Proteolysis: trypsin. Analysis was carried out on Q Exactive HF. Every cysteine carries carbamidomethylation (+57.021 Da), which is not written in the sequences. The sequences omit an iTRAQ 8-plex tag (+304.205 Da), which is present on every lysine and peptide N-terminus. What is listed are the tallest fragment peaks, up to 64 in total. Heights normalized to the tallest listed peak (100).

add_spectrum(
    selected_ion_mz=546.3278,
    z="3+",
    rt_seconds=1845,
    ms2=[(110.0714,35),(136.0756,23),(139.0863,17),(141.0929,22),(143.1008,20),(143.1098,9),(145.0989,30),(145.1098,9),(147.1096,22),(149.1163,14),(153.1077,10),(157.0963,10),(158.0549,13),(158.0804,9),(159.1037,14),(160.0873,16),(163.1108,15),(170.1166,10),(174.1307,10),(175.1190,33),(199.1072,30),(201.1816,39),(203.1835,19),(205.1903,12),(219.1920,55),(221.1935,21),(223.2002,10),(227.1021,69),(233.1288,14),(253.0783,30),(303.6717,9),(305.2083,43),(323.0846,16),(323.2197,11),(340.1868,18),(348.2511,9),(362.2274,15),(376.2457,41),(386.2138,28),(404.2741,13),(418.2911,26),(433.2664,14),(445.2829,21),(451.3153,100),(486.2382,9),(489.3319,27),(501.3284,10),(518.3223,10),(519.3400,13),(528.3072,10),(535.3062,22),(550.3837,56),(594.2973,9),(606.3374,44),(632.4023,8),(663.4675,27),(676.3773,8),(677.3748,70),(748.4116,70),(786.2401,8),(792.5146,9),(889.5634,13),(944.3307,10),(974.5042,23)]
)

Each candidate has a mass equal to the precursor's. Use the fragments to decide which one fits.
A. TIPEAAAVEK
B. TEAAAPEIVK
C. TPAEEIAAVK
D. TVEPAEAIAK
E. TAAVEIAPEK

TEAAAPEIVK, listed as B. Tally of matched b and y ions: 2 for A, 11 for B, 2 for C, 1 for D and 1 for E.

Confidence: secure
Interpreted peaks: 451.3153 -> y1, 748.4116 -> b5, 677.3748 -> b4, 550.3837 -> y2, 606.3374 -> b3, 663.4675 -> y3, 974.5042 -> b7, 535.3062 -> b2, 445.2829 -> y5(2+), 340.1868 -> int PEI, 889.5634 -> y5, 792.5146 -> y4